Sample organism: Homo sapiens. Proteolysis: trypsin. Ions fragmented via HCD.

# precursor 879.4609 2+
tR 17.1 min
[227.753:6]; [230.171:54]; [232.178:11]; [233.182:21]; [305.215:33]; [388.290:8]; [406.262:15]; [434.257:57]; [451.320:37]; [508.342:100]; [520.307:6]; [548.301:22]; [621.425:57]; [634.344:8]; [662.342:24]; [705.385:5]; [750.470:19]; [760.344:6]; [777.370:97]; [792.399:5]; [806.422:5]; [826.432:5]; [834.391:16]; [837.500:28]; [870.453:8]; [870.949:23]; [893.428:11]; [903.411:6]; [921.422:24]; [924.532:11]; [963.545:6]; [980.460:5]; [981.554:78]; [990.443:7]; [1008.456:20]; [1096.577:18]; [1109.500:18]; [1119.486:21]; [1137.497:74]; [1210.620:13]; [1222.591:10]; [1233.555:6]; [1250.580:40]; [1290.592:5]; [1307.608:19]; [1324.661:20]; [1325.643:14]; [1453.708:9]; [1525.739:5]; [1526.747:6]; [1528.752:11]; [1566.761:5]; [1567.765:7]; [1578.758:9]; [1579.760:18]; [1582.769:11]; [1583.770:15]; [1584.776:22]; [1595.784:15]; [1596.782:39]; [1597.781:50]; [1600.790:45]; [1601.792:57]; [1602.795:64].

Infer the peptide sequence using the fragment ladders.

Converting the precursor at m/z 879.4609 (2+) to neutral mass gives 1756.907 Da.

Start at 19.018 (water plus a proton) and follow the y series from the C-terminus:
y1 451.320: +432.302 = K(+304.21)
y2 508.342: +57.022 = G
y3 621.425: +113.083 = L/I
y4 750.470: +129.045 = E
y5 837.500: +87.030 = S
y6 924.532: +87.032 = S
y7 981.554: +57.022 = G
y8 1096.577: +115.023 = D
y9 1210.620: +114.043 = N
y10 1324.661: +114.041 = N
Step from the final y ion to the whole peptide (MH+): 433.25 = E with the terminal +304.21

Reading from the N-terminal end, the b series starts at a proton (1.007):
b1 434.257: +433.250 = E with the terminal +304.21
b2 548.301: +114.044 = N
b3 662.342: +114.041 = N
b4 777.370: +115.028 = D
b5 834.391: +57.021 = G
b6 921.422: +87.031 = S
b7 1008.456: +87.034 = S
b8 1137.497: +129.041 = E
b9 1250.580: +113.083 = L/I
b10 1307.608: +57.028 = G
Last b -> MH+ - H2O (whole peptide): 432.30 = K(+304.21)

The peptide (tmtpro)-ENNDGSSEIGK(tmtpro) is the match, with a theoretical mass of 1756.909 Da. The ladders do not distinguish L from I.

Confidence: 99%
Ions assigned: 305.215 tag ion, 406.262 a1, 434.257 b1, 451.320 y1, 508.342 y2, 520.307 a2, 548.301 b2, 621.425 y3, 634.344 a3, 662.342 b3, 750.470 y4, 760.344 b4-17, 777.370 b4, 834.391 b5, 837.500 y5, 870.453 precursor-18^2, 870.949 precursor-17^2, 893.428 a6, 903.411 b6-18, 921.422 b6, 924.532 y6, 963.545 y7-18, 980.460 a7, 981.554 y7, 990.443 b7-18, 1008.456 b7, 1096.577 y8, 1109.500 a8, 1119.486 b8-18, 1137.497 b8, 1210.620 y9, 1222.591 a9, 1233.555 b9-17, 1250.580 b9, 1307.608 b10, 1324.661 y10